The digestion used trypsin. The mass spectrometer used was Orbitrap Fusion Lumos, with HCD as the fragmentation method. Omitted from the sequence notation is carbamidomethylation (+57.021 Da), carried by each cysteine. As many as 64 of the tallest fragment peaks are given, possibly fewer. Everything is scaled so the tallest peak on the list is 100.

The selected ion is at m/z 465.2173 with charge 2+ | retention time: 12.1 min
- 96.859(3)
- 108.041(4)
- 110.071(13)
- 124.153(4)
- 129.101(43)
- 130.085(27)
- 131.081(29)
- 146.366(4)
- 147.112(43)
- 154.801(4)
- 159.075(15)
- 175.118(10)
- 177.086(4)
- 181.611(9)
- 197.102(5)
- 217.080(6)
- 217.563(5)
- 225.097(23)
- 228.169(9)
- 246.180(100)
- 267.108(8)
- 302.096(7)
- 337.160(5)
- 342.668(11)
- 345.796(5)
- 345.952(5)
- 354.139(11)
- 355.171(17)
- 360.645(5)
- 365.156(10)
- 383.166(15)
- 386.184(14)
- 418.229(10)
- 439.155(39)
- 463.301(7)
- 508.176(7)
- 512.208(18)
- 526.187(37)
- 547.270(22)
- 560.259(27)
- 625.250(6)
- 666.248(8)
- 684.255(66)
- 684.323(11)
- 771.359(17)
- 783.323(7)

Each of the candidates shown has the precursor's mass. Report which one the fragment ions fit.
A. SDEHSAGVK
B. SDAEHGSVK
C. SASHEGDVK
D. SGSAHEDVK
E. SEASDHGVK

Option C, SASHEGDVK. The number of matched b and y ions is 4 for A, 4 for B, 13 for C, 4 for D and 5 for E.

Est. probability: 99%
Ions assigned:
110.071: imm. H
129.101: y1-H2O+
130.085: y1-NH3+
131.081: a2+
147.112: y1+
159.075: b2+
197.102: internal SH-CO
225.097: internal SH
228.169: y2-H2O+
246.180: y2+
267.108: internal HE
302.096: internal EGD
342.668: y6++
354.139: internal SHE
355.171: a4+
365.156: b4-H2O+
383.166: b4+
386.184: y7++
418.229: y4+
439.155: internal HEGD
512.208: b5+
547.270: y5+
666.248: b7-H2O+
684.255: b7+
684.323: y6+
771.359: y7+
783.323: b8+